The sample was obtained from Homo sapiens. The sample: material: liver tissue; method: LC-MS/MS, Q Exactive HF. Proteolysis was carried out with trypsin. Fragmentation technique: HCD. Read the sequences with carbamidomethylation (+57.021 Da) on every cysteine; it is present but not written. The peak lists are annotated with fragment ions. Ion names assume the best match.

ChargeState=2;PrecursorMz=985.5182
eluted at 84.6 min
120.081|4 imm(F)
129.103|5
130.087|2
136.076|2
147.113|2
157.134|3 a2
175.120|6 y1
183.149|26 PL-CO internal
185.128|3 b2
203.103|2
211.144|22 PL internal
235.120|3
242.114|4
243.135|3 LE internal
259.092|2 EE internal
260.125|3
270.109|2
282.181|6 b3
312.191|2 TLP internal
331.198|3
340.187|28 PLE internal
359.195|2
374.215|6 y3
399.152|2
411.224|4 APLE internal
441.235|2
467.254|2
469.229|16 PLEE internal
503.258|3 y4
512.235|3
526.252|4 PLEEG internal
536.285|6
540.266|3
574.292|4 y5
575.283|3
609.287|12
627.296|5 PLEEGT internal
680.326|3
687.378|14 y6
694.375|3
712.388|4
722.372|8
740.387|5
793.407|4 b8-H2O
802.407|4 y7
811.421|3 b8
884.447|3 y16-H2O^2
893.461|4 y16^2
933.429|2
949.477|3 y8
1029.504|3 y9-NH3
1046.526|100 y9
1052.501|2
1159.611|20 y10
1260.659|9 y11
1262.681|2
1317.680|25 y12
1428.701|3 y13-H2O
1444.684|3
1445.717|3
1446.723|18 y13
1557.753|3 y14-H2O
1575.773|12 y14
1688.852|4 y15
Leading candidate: IAPLEEGTLPFN[Deamidated]LAEAQR (prob. 0.99)
Calculated mass: 1969.0157 Da
Precursor mass error: +3.1 ppm
Intensity explained: 79%
Cleavages seen: 15 of 17
Species: Homo sapiens
Precursor neutral mass: 1969.022 Da
Residues whose order the peaks leave open: I1-A2, A16-Q17